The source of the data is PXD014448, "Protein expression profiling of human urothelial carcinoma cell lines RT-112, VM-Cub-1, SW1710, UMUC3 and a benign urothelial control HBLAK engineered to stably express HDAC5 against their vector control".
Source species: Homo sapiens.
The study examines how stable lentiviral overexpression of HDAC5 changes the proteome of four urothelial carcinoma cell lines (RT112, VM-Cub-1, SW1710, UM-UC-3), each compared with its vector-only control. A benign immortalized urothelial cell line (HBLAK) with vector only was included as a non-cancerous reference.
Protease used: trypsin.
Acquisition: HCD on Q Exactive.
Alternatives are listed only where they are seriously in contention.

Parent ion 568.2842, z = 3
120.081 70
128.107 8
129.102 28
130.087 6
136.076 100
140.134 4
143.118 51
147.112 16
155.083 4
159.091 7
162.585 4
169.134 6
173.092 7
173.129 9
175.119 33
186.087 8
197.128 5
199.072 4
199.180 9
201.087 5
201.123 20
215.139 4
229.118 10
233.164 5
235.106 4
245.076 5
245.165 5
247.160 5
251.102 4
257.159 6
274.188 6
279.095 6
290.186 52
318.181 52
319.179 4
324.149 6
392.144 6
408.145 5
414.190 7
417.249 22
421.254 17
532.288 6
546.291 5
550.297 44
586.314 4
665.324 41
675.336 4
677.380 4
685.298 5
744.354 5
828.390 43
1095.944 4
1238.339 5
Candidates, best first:
  (cam)-IFVEESIYDEFVR: moderate, 70%
Neutral mass: 1701.831 Da
Marked peaks: 120.081: imm F, 136.076: imm Y, 143.118: a1, 173.129: int(SI-CO), 175.119: y1, 201.123: int(SI), 229.118: int(VE), 245.076: int(DE), 251.102: int(YD-CO), 257.159: y2-NH3, 274.188: y2, 279.095: int(YD), 290.186: a2, 318.181: b2, 392.144: int(DEF), 417.249: b3, 421.254: y3, 532.288: y4-H2O, 546.291: b4, 550.297: y4, 665.324: y5, 675.336: b5, 744.354: b6-H2O, 828.390: y6